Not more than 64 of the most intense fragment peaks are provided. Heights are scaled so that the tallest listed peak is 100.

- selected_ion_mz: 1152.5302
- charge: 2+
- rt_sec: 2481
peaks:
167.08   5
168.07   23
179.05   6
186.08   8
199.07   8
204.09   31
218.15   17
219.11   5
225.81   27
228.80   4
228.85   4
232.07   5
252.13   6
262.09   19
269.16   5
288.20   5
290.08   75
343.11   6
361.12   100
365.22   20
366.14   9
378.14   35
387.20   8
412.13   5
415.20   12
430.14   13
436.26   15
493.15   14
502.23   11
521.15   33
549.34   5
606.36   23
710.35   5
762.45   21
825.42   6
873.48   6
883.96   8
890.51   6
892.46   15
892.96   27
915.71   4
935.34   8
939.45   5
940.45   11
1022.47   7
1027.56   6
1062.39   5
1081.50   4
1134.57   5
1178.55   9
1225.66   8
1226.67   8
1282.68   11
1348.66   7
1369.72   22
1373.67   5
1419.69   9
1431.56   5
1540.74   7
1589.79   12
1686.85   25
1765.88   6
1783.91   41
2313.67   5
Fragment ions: y2 +AK (218.15), y3 +F (365.22), y4 +A (436.26), y5 +L (549.34), y6 +G (606.36), y8 +GV (762.45), y9 +Q (890.51), y10 +H (1027.56), y12 +PT (1225.66), y13 +G (1282.68), y14 +S (1369.72), y17 +PGY (1686.85), y18 +P (1783.91), y18^2 (892.46), b2 +C(cam)E (290.08), b3 +A (361.12), b4 +C(cam) (521.15), b8 (935.34), y9-NH3 (873.48), b3-H2O (343.11), a2 (262.09), a4 (493.15), AF internal (219.11), AC(cam) internal (232.07), PPG internal (252.13), PPGY internal (415.20), PPGYS internal (502.23), y18^2 iso1 (892.96), y12 iso1 (1226.67)
Sequence: C(cam)EAC(cam)PPGYSGPTHQGVGLAFAK (99%)
Modifications: carbamidomethylation on C1 and carbamidomethylation on C4
Formula: C100H150N28O31S2
Monoisotopic mass: 2303.0463 Da
Precursor mass error: -0.2 ppm
Matched intensity: 64%
Bond coverage: 15 of 21
From protein: Cartilage oligomeric matrix protein (COMP, P49747)
Position in protein: 151-172
Observed mass: 2303.046 Da
Stretches of unproven order: C1-E2, P6-Y8, P11-T12, G15-V16, A21-K22

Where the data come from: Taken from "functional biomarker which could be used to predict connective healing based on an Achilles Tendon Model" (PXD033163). Sample species: Homo sapiens. Conditions of this sample: material: Achilles tendon biopsy; clinical group: acute Achilles tendon rupture; method: C18 nanoLC, Q Exactive HF, data-dependent HCD. Proteolytic enzyme: trypsin. Fragmented by HCD.